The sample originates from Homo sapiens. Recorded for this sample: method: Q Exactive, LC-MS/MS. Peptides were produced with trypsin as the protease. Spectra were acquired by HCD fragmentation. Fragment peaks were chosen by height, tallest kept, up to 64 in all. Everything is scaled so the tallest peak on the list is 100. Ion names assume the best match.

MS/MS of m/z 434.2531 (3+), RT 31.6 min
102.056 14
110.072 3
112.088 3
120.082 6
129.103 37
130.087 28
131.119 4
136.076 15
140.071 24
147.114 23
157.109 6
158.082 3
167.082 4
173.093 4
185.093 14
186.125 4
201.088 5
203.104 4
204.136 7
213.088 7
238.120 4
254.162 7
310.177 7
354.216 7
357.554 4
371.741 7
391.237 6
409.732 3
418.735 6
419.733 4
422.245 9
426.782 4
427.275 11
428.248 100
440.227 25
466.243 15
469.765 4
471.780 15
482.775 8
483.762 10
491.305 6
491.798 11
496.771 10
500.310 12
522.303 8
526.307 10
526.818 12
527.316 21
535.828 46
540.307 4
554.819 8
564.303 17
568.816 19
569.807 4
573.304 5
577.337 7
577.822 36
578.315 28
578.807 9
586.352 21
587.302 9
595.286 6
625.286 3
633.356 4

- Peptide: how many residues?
  It has 11 residues.

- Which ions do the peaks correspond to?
  147.114 y1 +K
204.136 y2 +G
500.310 y8^2
535.828 y9^2 +A
357.554 y9^3
586.352 y10^2 +T
391.237 y10^3
577.822 b10^2
129.103 y1-18
130.087 y1-17
186.125 y2-18
427.275 y7-17^2
491.305 y8-18^2
491.798 y8-17^2
526.818 y9-18^2
527.316 y9-17^2
213.088 b2-18
419.733 b7-18^2
483.762 b8-18^2
540.307 b9-18^2
568.816 b10-18^2
102.056 a1
203.104 a2
428.248 p-18^3
173.093 int. TA
201.088 int. AE
112.088 Imm-R-17

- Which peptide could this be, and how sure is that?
  ETAEIRRQIGK (firm)